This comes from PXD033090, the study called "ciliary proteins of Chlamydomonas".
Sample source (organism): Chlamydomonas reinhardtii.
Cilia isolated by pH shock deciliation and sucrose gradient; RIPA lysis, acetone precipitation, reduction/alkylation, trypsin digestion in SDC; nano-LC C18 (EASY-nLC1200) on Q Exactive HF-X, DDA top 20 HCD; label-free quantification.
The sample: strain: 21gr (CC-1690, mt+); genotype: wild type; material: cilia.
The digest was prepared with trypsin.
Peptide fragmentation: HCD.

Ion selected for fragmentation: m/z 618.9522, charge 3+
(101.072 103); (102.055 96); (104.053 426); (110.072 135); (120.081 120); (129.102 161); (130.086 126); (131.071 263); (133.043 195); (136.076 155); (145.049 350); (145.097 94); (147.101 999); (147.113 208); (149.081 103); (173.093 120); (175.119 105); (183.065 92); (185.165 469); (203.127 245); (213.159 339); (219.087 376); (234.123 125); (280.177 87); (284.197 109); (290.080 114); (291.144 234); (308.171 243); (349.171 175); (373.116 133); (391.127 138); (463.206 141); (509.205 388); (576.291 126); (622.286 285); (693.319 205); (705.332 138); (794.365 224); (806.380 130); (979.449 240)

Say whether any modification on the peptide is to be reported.
Yes. Modification entry: carbamidomethylation on C5 and carbamidomethylation on C15.

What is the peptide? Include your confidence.
VLAAC(+57.02)ETMGGATAIC(+57.02)SDK (99%)

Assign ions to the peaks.
102.055	imm. E
104.053	imm. M
129.102	y1-H2O
130.086	y1-NH3
133.043	imm. C(cam)
147.113	y1
185.165	a2
213.159	b2
284.197	b3
349.171	y3
373.116	internal C(+57.02)ET-H2O
391.127	internal C(+57.02)ET
509.205	y4
622.286	y5
693.319	y6
794.365	y7
979.449	y10

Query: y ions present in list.
y1, y3, y4, y5, y6, y7 and y10.

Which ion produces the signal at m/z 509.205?
It is y4 at m/z 509.205: the last 4 residues (CSDK), charge 1+.

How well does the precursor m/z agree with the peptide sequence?
The calculated m/z comes out at 618.9513, for an error of +1.4 ppm.

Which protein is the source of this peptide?
Calcium-transporting ATPase (CHLRE_09g388850v5, A0A2K3DDM4), residues 367 to 384; it is shared, with other genes numbering 1.